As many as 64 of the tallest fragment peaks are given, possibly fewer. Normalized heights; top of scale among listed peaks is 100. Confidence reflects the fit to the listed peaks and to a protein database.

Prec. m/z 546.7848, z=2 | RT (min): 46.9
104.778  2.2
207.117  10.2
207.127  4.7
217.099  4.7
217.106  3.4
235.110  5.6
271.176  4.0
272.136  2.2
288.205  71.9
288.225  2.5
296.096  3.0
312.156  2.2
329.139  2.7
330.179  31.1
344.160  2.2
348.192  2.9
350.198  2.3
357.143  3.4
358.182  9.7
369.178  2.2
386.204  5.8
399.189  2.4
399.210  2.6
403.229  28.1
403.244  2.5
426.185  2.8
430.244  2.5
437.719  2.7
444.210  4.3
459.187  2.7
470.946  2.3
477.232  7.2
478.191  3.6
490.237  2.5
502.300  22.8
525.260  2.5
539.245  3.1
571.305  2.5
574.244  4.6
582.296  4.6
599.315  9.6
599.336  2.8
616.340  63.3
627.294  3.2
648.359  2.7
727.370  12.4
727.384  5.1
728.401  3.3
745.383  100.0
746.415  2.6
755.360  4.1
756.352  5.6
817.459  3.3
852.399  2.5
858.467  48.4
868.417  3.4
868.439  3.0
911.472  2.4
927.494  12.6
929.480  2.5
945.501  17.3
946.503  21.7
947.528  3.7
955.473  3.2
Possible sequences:
1) FSLENVDLR (prob. 99%)
Mods: none
Molecular formula: C48H77N13O16
Monoisotopic mass: 1091.5611 Da
Precursor error: -5.6 ppm
Bond coverage: 7 of 8
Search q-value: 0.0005
Measured neutral mass: 1091.555 Da
Annotation: 217.099 b2-H2O, 235.110 b2, 271.176 y2-NH3, 288.205 y2, 330.179 b3-H2O, 348.192 b3, 386.204 y3-NH3, 403.229 y3, 444.210 internal SLEN, 477.232 b4, 502.300 y4, 599.315 y5-NH3, 616.340 y5, 727.370 y6-H2O, 745.383 y6, 858.467 y7, 927.494 y8-H2O, 945.501 y8

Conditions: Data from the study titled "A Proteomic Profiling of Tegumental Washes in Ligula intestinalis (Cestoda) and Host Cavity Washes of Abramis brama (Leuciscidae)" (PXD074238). The sample: extract: PBS wash with protease inhibitors. Digest: trypsin. The peptides were measured on timsTOF Pro.